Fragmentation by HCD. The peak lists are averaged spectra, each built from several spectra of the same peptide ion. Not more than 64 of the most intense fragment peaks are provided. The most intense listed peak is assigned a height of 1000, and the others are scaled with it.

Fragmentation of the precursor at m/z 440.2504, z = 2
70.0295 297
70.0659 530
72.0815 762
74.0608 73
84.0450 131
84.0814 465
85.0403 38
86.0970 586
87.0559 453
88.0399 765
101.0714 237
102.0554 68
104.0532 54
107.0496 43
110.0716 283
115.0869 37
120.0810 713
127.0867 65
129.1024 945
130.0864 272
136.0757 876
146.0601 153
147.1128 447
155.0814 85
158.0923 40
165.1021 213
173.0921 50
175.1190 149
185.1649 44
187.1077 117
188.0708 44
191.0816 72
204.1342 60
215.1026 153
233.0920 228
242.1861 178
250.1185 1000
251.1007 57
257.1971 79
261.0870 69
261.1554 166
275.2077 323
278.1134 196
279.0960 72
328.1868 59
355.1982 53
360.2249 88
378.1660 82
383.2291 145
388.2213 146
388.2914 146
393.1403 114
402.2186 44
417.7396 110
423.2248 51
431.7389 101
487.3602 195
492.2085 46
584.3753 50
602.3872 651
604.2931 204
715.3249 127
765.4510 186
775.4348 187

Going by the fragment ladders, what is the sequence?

The precursor has m/z 440.2504 and charge 2+, which gives a neutral mass of 878.486 Da.

In the y series, reading runs from the C-terminus and begins at water plus a proton (19.018):
y1 147.1128: +128.0950 = K
y2 275.2077: +128.0949 = K
y3 388.2914: +113.0837 = L/I
y4 487.3602: +99.0688 = V
y5 602.3872: +115.0270 = D
y6 765.4510: +163.0638 = Y
Beyond the last y ion, up to the whole peptide (MH+): 114.04 = N

Series: b; read from: N-terminus; start: a proton (1.007):
b2 278.1134: +277.1061 = a gap that could be N + Y
b3 393.1403: +115.0269 = D
b4 492.2085: +99.0682 = V
Subtracting water and the last b ion from MH+: 369.27 = a gap that this step does not resolve

matched_peptide = NYDVIKK; calculated_mass = 878.486 Da. These steps cannot tell L from I.

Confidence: 0.99
Matched peaks:
y1: 147.1128
y2: 275.2077
y3: 388.2914
y4: 487.3602
y5: 602.3872
y6: 765.4510
y6 2+: 383.2291
b2: 278.1134
b3: 393.1403
b4: 492.2085
y1-H2O: 129.1024
y1-NH3: 130.0864
y2-H2O: 257.1971
y5-H2O: 584.3753
b2-NH3: 261.0870
a1: 87.0559
a2: 250.1185
precursor-NH3 2+: 431.7389
int DV-CO: 187.1077
int DV: 215.1026
int IK: 242.1861
int YD-CO: 251.1007
int YD: 279.0960
int DVI: 328.1868
int YDV: 378.1660
immonium V: 72.0815
immonium K-NH3: 84.0814
immonium L/I: 86.0970
immonium D: 88.0399
immonium Y: 136.0757